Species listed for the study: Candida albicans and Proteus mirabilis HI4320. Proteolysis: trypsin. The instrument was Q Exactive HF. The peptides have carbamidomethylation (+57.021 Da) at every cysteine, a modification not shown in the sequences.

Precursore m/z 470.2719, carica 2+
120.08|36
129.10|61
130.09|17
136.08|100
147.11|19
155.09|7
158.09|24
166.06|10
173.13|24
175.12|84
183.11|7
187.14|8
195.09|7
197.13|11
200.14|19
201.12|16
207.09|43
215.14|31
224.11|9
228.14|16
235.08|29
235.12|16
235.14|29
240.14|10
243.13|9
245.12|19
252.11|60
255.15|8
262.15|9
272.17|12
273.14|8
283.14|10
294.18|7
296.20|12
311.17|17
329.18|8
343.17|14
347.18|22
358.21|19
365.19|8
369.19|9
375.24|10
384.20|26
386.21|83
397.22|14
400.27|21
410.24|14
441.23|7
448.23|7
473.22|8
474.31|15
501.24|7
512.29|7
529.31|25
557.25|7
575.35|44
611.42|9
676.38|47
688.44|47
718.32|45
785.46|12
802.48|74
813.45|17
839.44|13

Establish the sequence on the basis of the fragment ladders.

The precursor at m/z 470.2719 with charge 2+ has a neutral mass of 938.529 Da.

y ladder as read from the C-terminus, with water plus a proton (19.018) as the base:
y1 175.12: +156.10 = R
y2 262.15: +87.03 = S
y3 375.24: +113.09 = L/I
y4 474.31: +99.07 = V
y5 575.35: +101.04 = T
y6 688.44: +113.09 = L/I
y7 802.48: +114.04 = N
Last y ion to whole peptide (MH+): 137.06 = H

Reading from the N-terminal end, the b series starts at a proton (1.007):
b2 252.11: +251.10 = a gap (could be H + N, in either order)
b3 365.19: +113.08 = L/I

Calculated mass 938.530 Da; matched peptide HNITVLSR. Telling L from I takes more than these masses.

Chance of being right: 99%
Ion assignments:
ion	m/z
y1	175.12
y7	802.48
b2	252.11
y6	688.44
y5	575.35
b2-NH3	235.08
y1-NH3	158.09
b3-H2O	347.18
y3-NH3	358.21
y2-NH3	245.12
int NIT-H2O	311.17
y4	474.31
y7-NH3	785.46
y3	375.24
a2	224.11
y2	262.15
int NIT	329.18
b3	365.19
b4-H2O	448.23
Probable second peptide in the scan: VYFEKPR/2 at m/z 469.76, with y2 272.17, y3 400.27, y4 529.31, y5 676.38, y6 839.44